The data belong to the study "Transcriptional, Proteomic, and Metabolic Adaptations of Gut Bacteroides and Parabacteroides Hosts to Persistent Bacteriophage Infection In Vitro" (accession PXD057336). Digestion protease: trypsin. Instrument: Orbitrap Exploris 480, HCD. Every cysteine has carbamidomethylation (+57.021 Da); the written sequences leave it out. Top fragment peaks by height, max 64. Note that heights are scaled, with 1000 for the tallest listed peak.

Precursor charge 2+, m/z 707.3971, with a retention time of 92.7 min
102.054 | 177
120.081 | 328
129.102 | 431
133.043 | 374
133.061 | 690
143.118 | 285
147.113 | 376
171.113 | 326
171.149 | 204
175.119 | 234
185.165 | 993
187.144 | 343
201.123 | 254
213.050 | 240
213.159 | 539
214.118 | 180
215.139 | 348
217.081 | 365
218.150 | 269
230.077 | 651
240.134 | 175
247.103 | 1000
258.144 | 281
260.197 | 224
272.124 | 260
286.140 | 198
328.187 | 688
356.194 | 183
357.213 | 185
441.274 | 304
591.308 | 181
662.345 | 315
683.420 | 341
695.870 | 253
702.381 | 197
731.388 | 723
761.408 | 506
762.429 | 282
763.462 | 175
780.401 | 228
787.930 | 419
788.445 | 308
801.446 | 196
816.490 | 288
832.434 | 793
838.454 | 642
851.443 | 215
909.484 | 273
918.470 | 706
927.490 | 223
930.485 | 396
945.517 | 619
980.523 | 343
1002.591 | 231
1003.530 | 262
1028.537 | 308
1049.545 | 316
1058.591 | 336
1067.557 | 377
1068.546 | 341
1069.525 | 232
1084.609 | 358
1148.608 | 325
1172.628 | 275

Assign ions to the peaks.
Imm-E (102.054), Imm-C(cam) (133.043), a2 (143.118), b2 (171.113), y1 (175.119), b4 (356.194), y6 (761.408), y7 (832.434), y8 (945.517), y9 (1058.591), y10 (1172.628)

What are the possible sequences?
LGANLLAECLALR, probability 99%
Probably co-isolated: VLDLIAHM(ox)ASVNN, 2+, precursor 706.86. Ions: y1 (133.061), b2 (213.159), y2 (247.103), b3 (328.187), b8 (909.484), b9 (980.523), b10 (1067.557)